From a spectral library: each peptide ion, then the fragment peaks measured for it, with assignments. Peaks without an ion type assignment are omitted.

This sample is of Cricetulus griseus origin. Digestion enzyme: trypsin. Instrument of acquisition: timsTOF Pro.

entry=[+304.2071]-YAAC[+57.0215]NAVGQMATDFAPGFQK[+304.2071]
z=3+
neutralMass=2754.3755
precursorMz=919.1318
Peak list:
120.082[179] = F immonium
155.083[205] = int. PG
186.088[137] = int. NA
285.156[56] = int. NAV
317.125[10] = int. GQM
364.148[10] = int. TDF
419.162[21] = int. MATD
430.209[14] = int. PGFQ
440.276[21] = a1
451.320[98] = y1
468.280[44] = b1
539.312[51] = b2
562.352[41] = y2-NH3
579.379[127] = y2
582.354[12] = a3
610.353[117] = b3
649.341[12] = y9-NH3^2
726.444[72] = y3
770.382[72] = b4
783.468[110] = y4
880.521[999] = y5
884.432[212] = b5
927.467[24] = y15-H2O^2
951.558[220] = y6
955.462[521] = b6
1026.535[16] = a7
1037.510[37] = b7-NH3
1054.534[517] = b7
1098.631[52] = y7
1111.548[104] = b8
1213.653[26] = y8
1222.587[21] = b9-NH3
1239.614[55] = b9
1314.706[26] = y9
1353.630[27] = b10-NH3
1370.647[210] = b10
1423.673[13] = b11-H2O
1542.706[45] = b12
1787.818[26] = b14-NH3
1804.808[22] = b14
1857.847[21] = b15-H2O
Certainty: 99%